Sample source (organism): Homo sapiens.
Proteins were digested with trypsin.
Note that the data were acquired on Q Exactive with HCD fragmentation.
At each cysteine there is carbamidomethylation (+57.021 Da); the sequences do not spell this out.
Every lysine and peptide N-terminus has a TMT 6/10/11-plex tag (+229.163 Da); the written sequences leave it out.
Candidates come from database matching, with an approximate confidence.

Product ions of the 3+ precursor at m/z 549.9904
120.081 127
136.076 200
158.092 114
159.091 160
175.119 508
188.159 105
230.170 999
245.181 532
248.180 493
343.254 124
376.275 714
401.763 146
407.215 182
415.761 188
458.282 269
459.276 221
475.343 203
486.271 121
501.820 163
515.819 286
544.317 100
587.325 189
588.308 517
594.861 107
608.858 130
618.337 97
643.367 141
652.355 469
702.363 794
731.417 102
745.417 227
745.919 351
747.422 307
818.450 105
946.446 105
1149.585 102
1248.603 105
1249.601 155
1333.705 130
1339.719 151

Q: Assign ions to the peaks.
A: y1+ at 175.119, y5+ at 618.337, y6+ at 731.417, y7+ at 818.450, b3++ at 415.761, b4++ at 459.276, b5++ at 515.819, b6++ at 608.858, y1-NH3+ at 158.092, b7-H2O++ at 643.367, precursor-NH3+++ at 544.317, internal-LWSV at 486.271, Imm-W at 159.091, tag ion at 230.170

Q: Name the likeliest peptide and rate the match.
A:
1. KNESLWSVAR, 0.99

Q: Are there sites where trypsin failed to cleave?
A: The chain stayed uncut after K1, which makes 1.

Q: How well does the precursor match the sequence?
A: theoretical_mz=549.9909; error=-1.0 ppm.